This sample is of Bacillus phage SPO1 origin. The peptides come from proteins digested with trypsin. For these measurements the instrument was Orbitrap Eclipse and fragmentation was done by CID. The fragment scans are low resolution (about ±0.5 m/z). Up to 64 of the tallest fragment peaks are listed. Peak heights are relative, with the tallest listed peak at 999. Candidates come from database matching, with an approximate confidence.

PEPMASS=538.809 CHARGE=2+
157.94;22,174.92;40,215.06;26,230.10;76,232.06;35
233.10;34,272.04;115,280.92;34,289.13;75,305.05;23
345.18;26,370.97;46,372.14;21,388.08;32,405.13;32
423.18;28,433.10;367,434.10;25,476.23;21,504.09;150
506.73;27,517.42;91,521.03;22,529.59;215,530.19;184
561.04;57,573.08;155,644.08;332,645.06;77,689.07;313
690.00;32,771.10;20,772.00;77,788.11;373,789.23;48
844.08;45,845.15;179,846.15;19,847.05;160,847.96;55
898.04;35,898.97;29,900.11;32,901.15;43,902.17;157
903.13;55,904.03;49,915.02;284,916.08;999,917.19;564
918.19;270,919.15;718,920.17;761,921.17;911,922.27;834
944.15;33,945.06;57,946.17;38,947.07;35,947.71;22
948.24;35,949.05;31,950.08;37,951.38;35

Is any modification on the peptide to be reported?
Yes. Reportable: a TMTpro tag on the N-terminus.

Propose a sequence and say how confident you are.
[+304.2071]-QAGQVGGR (0.99)

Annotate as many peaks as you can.
- 174.92: y_1
- 232.06: y_2
- 388.08: y_4
- 573.08: y_6
- 644.08: y_7
- 433.10: b_1
- 504.09: b_2
- 561.04: b_3
- 689.07: b_4
- 788.11: b_5
- 845.15: b_6
- 902.17: b_7
- 157.94: y_1-NH3
- 272.04: y_3-NH3
- 370.97: y_4-NH3
- 771.10: b_5-NH3
- 405.13: a_1
- 529.59: p-H2O 2+
- 434.10: b_1 13C
- 645.06: y_7 13C
- 690.00: b_4 13C
- 789.23: b_5 13C
- 846.15: b_6 13C
- 903.13: b_7 13C

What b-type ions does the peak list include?
b1, b2, b3, b4, b5, b6 and b7.

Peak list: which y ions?
y1, y2, y4, y6 and y7.

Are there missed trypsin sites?
No, none.

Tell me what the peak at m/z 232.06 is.
What appears at m/z 232.06 is y_2, namely the last 2 residues (GR), charge 1+.